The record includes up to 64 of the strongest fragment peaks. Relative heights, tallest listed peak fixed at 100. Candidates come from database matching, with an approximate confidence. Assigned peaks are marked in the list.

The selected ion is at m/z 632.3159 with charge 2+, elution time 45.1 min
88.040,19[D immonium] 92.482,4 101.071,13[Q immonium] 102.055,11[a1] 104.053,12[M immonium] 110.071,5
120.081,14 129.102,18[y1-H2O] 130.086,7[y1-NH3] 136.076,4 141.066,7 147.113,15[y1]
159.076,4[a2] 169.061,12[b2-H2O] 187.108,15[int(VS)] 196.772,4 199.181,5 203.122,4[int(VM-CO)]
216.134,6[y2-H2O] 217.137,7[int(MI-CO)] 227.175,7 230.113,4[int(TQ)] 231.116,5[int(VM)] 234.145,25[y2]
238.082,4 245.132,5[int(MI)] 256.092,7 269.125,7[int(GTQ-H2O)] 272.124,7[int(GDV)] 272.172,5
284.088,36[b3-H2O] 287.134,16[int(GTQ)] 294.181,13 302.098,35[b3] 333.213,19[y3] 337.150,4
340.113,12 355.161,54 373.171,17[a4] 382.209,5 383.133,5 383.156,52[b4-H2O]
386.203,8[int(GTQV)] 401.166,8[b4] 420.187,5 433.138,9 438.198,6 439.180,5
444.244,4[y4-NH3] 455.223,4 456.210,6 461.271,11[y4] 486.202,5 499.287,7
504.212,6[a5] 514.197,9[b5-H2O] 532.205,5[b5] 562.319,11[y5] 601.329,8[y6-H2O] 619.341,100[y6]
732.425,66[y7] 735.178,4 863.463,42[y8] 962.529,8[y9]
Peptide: EGDVMIGTQVSK
Confidence: confident
Molecular formula: C52H90N14O20S
Monoisotopic mass: 1262.6177 Da
Precursor mass error: -0.3 ppm
Share of listed intensity explained: 76%
Backbone bonds with an ion: 9 of 11
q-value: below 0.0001
Taxon: Dicentrarchus labrax
Measured neutral mass: 1262.617 Da
Stretches of unproven order: E1-D3

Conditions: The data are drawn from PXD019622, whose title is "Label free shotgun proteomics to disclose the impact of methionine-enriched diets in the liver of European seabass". The sample was prepared from Dicentrarchus labrax. Recorded for this sample: material: liver; time: 85 days of feeding. Enzyme: trypsin. Recorded on Q Exactive.